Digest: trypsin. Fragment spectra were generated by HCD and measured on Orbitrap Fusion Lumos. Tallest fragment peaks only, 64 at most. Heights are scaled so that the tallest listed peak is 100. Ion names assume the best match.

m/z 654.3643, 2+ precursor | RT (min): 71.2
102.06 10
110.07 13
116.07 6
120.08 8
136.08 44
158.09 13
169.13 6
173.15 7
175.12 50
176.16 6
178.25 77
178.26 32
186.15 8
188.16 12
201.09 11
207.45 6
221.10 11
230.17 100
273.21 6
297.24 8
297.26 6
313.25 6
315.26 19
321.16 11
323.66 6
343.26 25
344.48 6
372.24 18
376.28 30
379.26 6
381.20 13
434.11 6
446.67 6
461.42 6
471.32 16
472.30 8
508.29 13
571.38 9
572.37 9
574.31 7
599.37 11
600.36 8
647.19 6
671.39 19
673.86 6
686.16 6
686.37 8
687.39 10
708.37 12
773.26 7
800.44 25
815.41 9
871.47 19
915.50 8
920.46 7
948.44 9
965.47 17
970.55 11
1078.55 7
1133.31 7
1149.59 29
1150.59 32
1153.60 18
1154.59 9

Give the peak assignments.
230.17 -> whole tag, 175.12 -> y1, 136.08 -> Y immonium, 343.26 -> b1, 800.44 -> b5, 315.26 -> a1, 871.47 -> b6, 671.39 -> b4, 965.47 -> y8, 471.32 -> b2, 158.09 -> y1-NH3, 508.29 -> y4, 708.37 -> y6, 321.16 -> y2-NH3, 970.55 -> b7, 102.06 -> E immonium, 948.44 -> y8-NH3, 572.37 -> a3, 600.36 -> b3

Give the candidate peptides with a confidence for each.
[TMT6plex]-IQEAEAVYR
ID confidence: 99%

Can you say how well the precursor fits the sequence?
With a calculated m/z of 654.3615, the error comes to +4.3 ppm.

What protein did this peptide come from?
Major facilitator superfamily MFS_1 (Dhaf_1482, B8FP09), residues 205 to 213.